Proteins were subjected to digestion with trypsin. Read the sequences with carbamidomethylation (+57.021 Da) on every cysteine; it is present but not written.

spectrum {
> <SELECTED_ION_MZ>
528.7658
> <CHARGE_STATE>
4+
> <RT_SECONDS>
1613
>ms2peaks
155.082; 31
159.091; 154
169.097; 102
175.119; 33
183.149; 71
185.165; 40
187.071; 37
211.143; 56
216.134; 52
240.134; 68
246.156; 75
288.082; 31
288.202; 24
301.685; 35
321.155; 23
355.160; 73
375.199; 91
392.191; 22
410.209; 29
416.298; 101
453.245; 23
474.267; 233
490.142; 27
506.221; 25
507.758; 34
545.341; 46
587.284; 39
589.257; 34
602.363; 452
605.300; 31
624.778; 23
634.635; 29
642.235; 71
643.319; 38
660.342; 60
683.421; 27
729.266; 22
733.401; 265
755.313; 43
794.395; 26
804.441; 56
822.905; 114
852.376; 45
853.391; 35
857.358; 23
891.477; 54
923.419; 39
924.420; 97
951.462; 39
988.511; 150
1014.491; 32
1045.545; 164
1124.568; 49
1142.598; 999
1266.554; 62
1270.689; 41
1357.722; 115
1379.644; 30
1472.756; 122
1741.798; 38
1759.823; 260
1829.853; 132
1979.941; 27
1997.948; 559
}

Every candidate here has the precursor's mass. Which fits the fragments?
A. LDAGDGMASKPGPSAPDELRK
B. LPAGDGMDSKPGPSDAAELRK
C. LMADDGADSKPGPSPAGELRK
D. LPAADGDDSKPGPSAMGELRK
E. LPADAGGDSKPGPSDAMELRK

Best fit: D
Matched b and y fragment ions: 2 for A, 5 for B, 4 for C, 23 for D and 7 for E.

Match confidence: confident
Fragment assignments: [(416.298, "y3+"), (545.341, "y4+"), (602.363, "y5+"), (301.685, "y5++"), (733.401, "y6+"), (804.441, "y7+"), (891.477, "y8+"), (988.511, "y9+"), (1045.545, "y10+"), (1142.598, "y11+"), (1270.689, "y12+"), (1357.722, "y13+"), (453.245, "y13+++"), (1472.756, "y14+"), (794.395, "y15++"), (822.905, "y16++"), (1759.823, "y17+"), (587.284, "y17+++"), (951.462, "y19++"), (634.635, "y19+++"), (211.143, "b2+"), (755.313, "b8+"), (1379.644, "b15+"), (1741.798, "y17-H2O+"), (183.149, "a2+"), (155.082, "internal-PG"), (169.097, "internal-PA"), (187.071, "internal-AD"), (216.134, "internal-SK"), (240.134, "internal-PAA"), (288.082, "internal-DGD"), (355.160, "internal-PAAD")]